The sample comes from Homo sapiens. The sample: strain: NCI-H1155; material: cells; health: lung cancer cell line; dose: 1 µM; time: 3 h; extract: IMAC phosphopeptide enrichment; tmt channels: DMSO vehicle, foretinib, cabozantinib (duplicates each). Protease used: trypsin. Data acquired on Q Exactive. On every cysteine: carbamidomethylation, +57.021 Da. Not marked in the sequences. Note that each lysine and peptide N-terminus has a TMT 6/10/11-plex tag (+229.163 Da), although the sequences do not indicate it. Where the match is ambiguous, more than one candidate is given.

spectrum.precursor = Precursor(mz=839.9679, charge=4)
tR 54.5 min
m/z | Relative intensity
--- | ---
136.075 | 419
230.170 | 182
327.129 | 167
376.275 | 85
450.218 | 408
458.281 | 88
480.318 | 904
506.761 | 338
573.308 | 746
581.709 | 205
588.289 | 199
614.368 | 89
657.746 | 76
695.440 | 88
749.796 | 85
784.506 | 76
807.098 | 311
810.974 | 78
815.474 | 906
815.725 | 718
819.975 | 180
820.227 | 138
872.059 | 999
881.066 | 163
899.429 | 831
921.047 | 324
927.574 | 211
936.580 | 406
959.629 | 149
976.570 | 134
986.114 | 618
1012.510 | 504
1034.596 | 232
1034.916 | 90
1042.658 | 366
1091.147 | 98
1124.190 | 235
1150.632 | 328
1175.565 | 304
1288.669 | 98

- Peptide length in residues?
  The peptide is 20 residues long.

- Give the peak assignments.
  376.28  y1 +K
959.63  y4 +PEK
480.32  y4(2+)
921.05  y9(2+)
614.37  y9(3+)
458.28  b2 +EV
573.31  b3 +D
899.43  b6 +PND
1012.51  b7 +L
1288.67  b9 +YI
872.06  y9-H3PO4(2+)
936.58  y10-H3PO4(2+)
976.57  y10-H2O(2+)
986.11  y11-H3PO4(2+)
1042.66  y12-H3PO4(2+)
1124.19  y13-H3PO4(2+)
1150.63  b16-H3PO4(2+)
815.47  prec-H3PO4(4+)
327.13  int DPN
136.08  Y immonium
230.17  whole tag
815.73  prec-H3PO4(4+) isotope

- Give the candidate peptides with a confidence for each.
    EVDPNDLYIVEPLKFS(+79.97)PEKK, 99%

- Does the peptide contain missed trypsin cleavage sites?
  2, on the C-terminal side of K14 and K19.

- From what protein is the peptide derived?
  SUN domain-containing ossification factor (SUCO, Q9UBS9), residues 1088 to 1107.

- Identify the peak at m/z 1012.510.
  The signal at m/z 1012.510 corresponds to b7, namely the first 7 residues (EVDPNDL), charge 1+.